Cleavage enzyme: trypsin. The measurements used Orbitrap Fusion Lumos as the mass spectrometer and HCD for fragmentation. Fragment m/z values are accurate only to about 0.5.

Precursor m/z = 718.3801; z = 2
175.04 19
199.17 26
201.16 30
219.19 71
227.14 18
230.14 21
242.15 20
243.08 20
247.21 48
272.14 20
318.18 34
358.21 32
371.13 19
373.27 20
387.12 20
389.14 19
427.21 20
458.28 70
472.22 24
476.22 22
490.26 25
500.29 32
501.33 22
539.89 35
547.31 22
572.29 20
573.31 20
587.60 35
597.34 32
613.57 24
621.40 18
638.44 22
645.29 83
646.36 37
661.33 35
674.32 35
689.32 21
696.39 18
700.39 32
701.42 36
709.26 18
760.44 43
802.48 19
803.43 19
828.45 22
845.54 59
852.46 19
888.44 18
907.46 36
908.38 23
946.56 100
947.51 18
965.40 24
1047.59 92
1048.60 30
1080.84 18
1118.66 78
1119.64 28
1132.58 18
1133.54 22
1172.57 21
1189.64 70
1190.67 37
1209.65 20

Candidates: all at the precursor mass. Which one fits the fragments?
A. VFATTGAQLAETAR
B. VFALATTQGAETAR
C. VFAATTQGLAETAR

VFAATTQGLAETAR, option C. Looking at matched b and y ions, we get 9 for A, 8 for B and 12 for C.

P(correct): 99%
Peak assignments:
m/z 946.56: y9
m/z 1047.59: y10
m/z 1118.66: y11
m/z 219.19: a2
m/z 1189.64: y12
m/z 845.54: y8
m/z 247.21: b2
m/z 701.42: b7-H2O
m/z 318.18: b3
m/z 1048.60: y10 isotope
m/z 1119.64: y11 isotope
m/z 490.26: b5
m/z 472.22: b5-H2O
m/z 476.22: y4
m/z 547.31: y5
m/z 828.45: y8-NH3
m/z 1172.57: b12-H2O or y12-NH3
m/z 573.31: b6-H2O
m/z 175.04: y1
m/z 389.14: b4
m/z 947.51: y9 isotope